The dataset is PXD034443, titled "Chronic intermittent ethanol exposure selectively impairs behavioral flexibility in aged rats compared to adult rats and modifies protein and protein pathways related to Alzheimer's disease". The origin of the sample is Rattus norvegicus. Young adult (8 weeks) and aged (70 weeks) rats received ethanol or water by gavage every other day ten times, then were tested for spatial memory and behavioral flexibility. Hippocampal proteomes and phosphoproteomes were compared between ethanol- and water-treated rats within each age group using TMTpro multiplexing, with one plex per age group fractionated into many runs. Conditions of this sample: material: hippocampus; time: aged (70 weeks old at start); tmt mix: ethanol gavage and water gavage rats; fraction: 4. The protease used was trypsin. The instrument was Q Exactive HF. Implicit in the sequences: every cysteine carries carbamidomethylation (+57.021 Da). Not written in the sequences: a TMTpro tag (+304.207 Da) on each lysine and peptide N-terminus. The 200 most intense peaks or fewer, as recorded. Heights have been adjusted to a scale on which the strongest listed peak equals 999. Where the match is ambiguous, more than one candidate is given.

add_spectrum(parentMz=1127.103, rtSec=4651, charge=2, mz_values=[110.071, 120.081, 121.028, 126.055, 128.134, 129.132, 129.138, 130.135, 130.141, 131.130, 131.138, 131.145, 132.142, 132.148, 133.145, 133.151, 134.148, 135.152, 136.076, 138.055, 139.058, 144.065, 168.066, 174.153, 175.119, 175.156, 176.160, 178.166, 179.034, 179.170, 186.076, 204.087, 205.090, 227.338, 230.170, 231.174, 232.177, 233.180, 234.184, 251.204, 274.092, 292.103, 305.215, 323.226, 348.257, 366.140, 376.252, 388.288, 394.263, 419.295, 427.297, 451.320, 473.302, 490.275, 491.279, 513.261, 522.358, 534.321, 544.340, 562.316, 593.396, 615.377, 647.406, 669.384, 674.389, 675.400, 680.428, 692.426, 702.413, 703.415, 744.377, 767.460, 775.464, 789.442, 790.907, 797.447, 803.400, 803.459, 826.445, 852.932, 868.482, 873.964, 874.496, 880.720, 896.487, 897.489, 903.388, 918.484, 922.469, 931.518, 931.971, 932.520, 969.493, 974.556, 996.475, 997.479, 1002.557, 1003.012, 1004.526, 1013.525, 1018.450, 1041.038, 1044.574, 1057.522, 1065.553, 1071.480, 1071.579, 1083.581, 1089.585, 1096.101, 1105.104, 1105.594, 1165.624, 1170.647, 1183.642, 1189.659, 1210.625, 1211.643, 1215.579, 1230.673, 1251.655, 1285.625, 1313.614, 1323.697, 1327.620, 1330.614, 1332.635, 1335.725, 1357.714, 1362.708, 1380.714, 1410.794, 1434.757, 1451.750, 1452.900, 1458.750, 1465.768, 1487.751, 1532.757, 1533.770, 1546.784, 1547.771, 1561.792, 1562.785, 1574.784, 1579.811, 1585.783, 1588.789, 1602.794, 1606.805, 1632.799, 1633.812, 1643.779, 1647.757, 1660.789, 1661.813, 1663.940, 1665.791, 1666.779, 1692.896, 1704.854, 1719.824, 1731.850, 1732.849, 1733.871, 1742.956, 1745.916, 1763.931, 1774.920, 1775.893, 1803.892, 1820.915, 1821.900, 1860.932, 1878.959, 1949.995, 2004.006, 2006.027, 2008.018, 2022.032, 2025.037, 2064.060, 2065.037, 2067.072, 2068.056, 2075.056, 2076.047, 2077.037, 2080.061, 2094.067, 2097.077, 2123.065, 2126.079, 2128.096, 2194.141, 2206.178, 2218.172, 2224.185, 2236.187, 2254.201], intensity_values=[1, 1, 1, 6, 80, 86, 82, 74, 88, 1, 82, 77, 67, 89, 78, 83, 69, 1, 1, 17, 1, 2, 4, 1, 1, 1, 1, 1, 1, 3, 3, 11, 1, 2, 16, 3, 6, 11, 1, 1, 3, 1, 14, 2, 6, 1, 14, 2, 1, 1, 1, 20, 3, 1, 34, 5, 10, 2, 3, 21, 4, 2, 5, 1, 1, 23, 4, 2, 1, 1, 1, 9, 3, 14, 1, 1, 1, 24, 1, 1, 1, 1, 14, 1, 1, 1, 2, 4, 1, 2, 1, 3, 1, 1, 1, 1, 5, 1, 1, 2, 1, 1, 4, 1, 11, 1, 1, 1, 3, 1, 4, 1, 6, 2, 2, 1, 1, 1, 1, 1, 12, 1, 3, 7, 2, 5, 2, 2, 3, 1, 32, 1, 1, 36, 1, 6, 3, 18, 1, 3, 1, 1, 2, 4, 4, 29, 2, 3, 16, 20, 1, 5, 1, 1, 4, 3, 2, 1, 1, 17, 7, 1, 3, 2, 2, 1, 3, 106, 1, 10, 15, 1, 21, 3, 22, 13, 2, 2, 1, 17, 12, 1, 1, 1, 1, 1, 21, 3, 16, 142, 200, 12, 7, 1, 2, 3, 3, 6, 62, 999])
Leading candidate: ADALQAGASVFESSAAK + a sodium ion in place of a proton (+21.982 Da) (site open)
Probability: 0.40
Observed mass: 2252.191 Da
Ions assigned:
- Imm-F, 120.081
- reporter ion, 128.134
- reporter ion, 129.132
- reporter ion, 129.138
- reporter ion, 130.135
- reporter ion, 130.141
- reporter ion, 131.138
- reporter ion, 131.145
- reporter ion, 132.142
- reporter ion, 132.148
- reporter ion, 133.145
- reporter ion, 133.151
- reporter ion, 134.148
- reporter ion, 135.152
- cleaved tag, 305.215
- a1, 348.257
- b1, 376.252
- y1, 451.320
- b2, 491.279
- y2, 522.358
- a3, 534.321
- b3, 562.316
- y3, 593.396
- a4, 647.406
- b4, 675.400
- y4, 680.428
- y5, 767.460
- a5, 775.464
- b5, 803.459
- b6, 874.496
- y6, 918.484
- b7, 931.518
- a8, 974.556
- b8, 1002.557
- y7, 1065.553
- b9-H2O, 1071.579
- b9, 1089.585
- b10-H2O, 1170.647
- y9, 1251.655
- b11, 1335.725
- y13-NH3, 1561.792
- b14-NH3, 1643.779
- b15, 1731.850
- b15 M+1, 1732.849
- y15-NH3, 1745.916
- y16-NH3, 1860.932